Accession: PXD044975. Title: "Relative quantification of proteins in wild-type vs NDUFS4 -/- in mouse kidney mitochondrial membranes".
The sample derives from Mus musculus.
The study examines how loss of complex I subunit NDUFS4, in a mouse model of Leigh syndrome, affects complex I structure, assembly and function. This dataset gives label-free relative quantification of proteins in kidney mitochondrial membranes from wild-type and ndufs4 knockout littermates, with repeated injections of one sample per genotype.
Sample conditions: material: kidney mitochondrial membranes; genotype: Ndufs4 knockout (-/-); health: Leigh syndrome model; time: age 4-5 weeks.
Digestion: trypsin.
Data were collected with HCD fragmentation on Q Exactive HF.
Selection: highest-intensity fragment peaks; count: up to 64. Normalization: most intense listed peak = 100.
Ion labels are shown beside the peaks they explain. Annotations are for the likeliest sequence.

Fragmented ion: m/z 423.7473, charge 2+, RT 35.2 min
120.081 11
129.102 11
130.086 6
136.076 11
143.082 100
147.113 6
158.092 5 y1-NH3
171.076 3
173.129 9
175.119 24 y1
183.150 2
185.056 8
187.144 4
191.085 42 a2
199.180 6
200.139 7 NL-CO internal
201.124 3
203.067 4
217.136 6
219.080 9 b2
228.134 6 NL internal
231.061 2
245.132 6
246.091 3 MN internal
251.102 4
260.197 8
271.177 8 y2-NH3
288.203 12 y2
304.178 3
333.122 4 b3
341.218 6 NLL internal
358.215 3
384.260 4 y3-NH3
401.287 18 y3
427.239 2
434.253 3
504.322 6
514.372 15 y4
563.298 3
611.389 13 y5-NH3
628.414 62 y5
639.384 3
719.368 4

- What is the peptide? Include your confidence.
  SMNLLLR (confidence 0.99)

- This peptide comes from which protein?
  Isocitrate dehydrogenase [NAD] subunit alpha, mitochondrial (Idh3a, Q9D6R2), residues 109 to 115.

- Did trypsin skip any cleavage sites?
  None were missed.

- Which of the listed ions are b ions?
  b2 and b3.